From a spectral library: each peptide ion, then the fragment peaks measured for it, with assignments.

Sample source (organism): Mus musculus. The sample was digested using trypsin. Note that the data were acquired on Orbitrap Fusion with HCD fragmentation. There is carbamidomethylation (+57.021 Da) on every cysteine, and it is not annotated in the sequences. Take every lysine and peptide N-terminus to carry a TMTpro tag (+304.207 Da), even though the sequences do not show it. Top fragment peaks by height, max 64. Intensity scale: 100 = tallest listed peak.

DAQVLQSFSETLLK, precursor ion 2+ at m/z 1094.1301
100.902 4
101.241 4
109.714 4
110.072 5
117.141 4
120.081 5 imm(F)
124.379 4
136.076 5
148.765 5
151.473 6
162.903 5
173.500 100
173.507 6
196.708 5
213.087 13
233.182 6
265.812 6
265.894 6
287.390 7
305.216 7 intact tag
340.482 7
371.192 7
397.526 7
418.300 7
420.243 14 b1
433.586 8
451.321 53 y1
477.449 8
477.497 13
477.533 9
491.215 7
491.283 9 b2
564.406 17 y2
619.339 31 b3
677.490 8 y3
712.221 7
718.409 33 b4
794.390 7
831.492 25 b5
923.428 27
959.548 12 b6
994.618 13 y6
1054.469 19
1056.467 8
1131.482 7
1167.572 7
1168.105 9
1214.536 8
1469.862 9 y10
1484.021 9
Confidence: confident

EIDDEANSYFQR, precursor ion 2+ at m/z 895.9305
111.188 6
111.963 5
118.898 5
120.081 5 imm(F)
121.060 5
136.076 6 imm(Y)
145.669 7
156.411 7
173.499 100
175.119 18 y1
185.815 7
199.320 7
203.427 8
230.171 21
232.177 8
232.190 8
236.693 8
297.690 8
305.218 10 intact tag
413.311 8
434.258 22 b1
451.324 9
508.345 9
609.396 10
612.775 9
649.349 22
655.339 9
706.443 31
777.397 15 b4
804.403 9
885.425 20 y7
1014.467 48 y8
1054.825 15
1129.494 35 y9
1244.512 10 y10
1357.599 17 y11
1612.687 17
1628.730 14
1629.726 18
1630.723 23
1632.739 16
1633.721 16
1635.739 32
1798.261 10
Confidence: confident

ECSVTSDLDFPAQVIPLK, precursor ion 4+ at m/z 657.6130
101.071 6 imm(Q)
120.081 12 imm(F)
136.076 10
149.529 4
149.538 5
149.547 10
149.557 16
149.568 21
149.578 10
149.587 6
149.596 4
159.092 19
169.097 10 internal-PA
169.134 6
173.498 6
183.149 9
186.124 5
201.124 5 internal-VT
213.088 6
230.170 5
279.135 4
283.140 10
286.104 5 internal-TSD-18
286.654 11
288.688 4
295.659 7
297.156 35 internal-PAQ
304.114 5 internal-TSD
305.215 7 intact tag
331.233 19 y3(2+)
372.189 20
381.692 7
396.225 18 internal-PAQV
431.180 7 internal-SDLD
434.257 12 b1
441.223 15
451.321 49 y1
465.245 4
503.280 7
564.406 17 y2
565.364 4
576.370 4
578.331 6
594.289 10 b2
653.325 5 a3
660.458 6
661.459 100 y3
663.311 20 b3-18
681.322 37 b3
691.418 9
704.428 13
752.396 7 a4
762.381 4 b4-18
774.543 12 y4
780.389 31 b4
804.503 9
867.493 13
868.494 14
873.611 4 y5
881.433 6 b5
1083.498 20 b7
1311.609 14 b9
1458.680 9 b10
1849.050 5
Confidence: confident